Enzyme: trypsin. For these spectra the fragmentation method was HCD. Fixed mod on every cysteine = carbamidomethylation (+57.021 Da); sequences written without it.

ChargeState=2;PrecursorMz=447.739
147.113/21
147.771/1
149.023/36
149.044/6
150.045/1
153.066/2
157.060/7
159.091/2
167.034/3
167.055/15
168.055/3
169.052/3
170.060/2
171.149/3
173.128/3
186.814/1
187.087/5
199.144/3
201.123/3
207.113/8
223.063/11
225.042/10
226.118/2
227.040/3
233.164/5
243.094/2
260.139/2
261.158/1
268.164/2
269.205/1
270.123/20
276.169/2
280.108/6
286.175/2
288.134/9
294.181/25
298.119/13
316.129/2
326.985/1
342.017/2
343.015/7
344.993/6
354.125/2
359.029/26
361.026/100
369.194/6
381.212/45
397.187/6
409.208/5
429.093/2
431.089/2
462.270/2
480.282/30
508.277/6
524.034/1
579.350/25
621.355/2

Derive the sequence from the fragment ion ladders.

The uncharged mass of the precursor at m/z 447.739 (2+) is 893.463 Da.

For the y series, read from the C-terminus and start from water plus a proton (19.018):
y1 147.113: +128.095 = K
y2 294.181: +147.068 = F
y3 381.212: +87.031 = S
y4 480.282: +99.070 = V
y5 579.350: +99.068 = V
Last y ion to MH+: 315.12 = a gap that could be E + W

These steps get as far as [gap 315.12]VVSFK, leaving the gaps open.

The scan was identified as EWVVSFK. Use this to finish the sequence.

Gap 315.12 -> EW (315.122)
The whole peptide comes to 893.465 Da, against 893.463 measured.

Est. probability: 0.99
Assigned peaks: 147.113 (y1) | 294.181 (y2) | 381.212 (y3) | 480.282 (y4) | 579.350 (y5) | 316.129 (b2) | 276.169 (y2-H2O) | 462.270 (y4-H2O) | 298.119 (b2-H2O) | 397.187 (b3-H2O) | 288.134 (a2) | 268.164 (internal VVS-H2O) | 286.175 (internal VVS) | 159.091 (imm(W))